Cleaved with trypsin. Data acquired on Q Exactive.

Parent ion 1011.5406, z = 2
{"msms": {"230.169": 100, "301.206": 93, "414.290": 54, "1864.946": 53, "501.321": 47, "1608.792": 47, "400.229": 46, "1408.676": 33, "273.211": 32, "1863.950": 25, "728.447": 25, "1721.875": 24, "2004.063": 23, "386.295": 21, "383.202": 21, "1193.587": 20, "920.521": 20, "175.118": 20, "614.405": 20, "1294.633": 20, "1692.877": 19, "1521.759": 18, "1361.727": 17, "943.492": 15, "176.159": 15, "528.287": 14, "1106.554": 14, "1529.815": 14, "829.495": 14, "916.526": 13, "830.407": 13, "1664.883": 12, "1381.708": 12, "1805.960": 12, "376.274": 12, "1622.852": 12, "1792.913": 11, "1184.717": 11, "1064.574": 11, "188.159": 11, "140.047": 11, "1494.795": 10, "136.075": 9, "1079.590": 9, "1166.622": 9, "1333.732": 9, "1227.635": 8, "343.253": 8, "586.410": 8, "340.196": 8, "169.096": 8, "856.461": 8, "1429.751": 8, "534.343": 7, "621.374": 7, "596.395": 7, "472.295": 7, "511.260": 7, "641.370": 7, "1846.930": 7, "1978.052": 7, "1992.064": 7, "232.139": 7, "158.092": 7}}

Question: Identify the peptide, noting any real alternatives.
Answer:
1. [TMT6plex]-AISLNTSYSSQIQPAGR (99%)

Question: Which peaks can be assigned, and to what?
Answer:
136.075 imm Y
158.092 y1-NH3+
169.096 PA internal
175.118 y1+
230.169 whole tag
232.139 y2+
273.211 a1+
301.206 b1+
383.202 y4-NH3+
386.295 a2+
400.229 y4+
414.290 b2+
501.321 b3+
511.260 y5-NH3+
528.287 y5+
586.410 a4+
596.395 b4-H2O+
614.405 b4+
641.370 y6+
728.447 b5+
829.495 b6+
856.461 y8+
916.526 b7+
943.492 y9+
1079.590 b8+
1106.554 y10+
1166.622 b9+
1193.587 y11+
1294.633 y12+
1381.708 b11+
1408.676 y13+
1494.795 b12+
1521.759 y14+
1608.792 y15+
1622.852 b13+
1721.875 y16+

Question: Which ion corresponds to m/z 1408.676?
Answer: Ion y13+ is the peak at m/z 1408.676: the last 13 residues (NTSYSSQIQPAGR), charge 1+.

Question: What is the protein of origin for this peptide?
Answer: Calcium-transporting ATPase (NEMVEDRAFT_v1g166010, A7S3H9), residues 455 to 471.

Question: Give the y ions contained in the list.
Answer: y1, y2, y4, y5, y6, y8, y9, y10, y11, y12, y13, y14, y15 and y16.